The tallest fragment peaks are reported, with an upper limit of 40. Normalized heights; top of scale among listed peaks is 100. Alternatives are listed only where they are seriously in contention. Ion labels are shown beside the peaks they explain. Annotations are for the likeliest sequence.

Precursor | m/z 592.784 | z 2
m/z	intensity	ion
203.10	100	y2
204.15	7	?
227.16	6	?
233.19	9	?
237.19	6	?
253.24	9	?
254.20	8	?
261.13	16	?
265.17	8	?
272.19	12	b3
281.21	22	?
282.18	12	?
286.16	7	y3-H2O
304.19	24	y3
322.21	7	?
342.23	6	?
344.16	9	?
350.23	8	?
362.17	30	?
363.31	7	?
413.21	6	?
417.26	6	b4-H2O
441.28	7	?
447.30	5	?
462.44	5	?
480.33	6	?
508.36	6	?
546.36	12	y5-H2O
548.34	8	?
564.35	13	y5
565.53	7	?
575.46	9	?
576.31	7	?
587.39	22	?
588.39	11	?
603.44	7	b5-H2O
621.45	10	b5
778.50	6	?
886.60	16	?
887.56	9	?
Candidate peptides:
  LGTYWPYTPS, 80%
Precursor neutral mass: 1183.553 Da

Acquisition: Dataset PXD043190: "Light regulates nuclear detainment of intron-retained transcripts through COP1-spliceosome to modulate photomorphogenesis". The sample originates from Arabidopsis thaliana. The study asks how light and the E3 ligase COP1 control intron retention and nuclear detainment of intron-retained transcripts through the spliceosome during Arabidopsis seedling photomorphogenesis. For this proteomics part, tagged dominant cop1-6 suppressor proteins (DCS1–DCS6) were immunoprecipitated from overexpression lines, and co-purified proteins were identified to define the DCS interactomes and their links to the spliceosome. Experimental condition: genotype: DCS4 overexpression (Flag tag); treatment: immunoprecipitation bait DCS4 (Flag tag). Enzymatic digestion was performed using trypsin. Instrument used: Orbitrap Fusion. Fragmentation used: HCD. Fragment tolerance: 0.5 m/z.